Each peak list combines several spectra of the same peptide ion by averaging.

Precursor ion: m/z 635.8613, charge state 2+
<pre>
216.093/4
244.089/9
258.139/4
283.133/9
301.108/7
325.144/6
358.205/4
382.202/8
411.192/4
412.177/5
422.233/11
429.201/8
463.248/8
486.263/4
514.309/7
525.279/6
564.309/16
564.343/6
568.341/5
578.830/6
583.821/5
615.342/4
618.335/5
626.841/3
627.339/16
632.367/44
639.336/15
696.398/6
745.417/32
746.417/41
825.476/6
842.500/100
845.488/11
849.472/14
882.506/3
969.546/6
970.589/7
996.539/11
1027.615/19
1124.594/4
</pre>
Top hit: NEGKPLPLFQK, 0.99
Modified residues: none | Monoisotopic mass: 1269.7081 Da
Fragment ions:
y3 422.233
y5 632.367
y7 842.500
y8 970.589
y9 1027.615
y9 2+ 514.309
y10 2+ 578.830
b2 244.089
b3 301.108
b4 429.201
b6 639.336
b8 849.472
b9 996.539
b10 1124.594
y2-NH3 258.139
y5-NH3 615.342
y7-NH3 825.476
b4-H2O 411.192
b4-NH3 412.177
a2 216.093
p-H2O 2+ 626.841
p-NH3 2+ 627.339
int(PLF) 358.205
int(PLFQ) 486.263
int(PLPLF) 568.341
int(PLPLFQ) 696.398

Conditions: Sample from Zea mays. Acquired with CID fragmentation.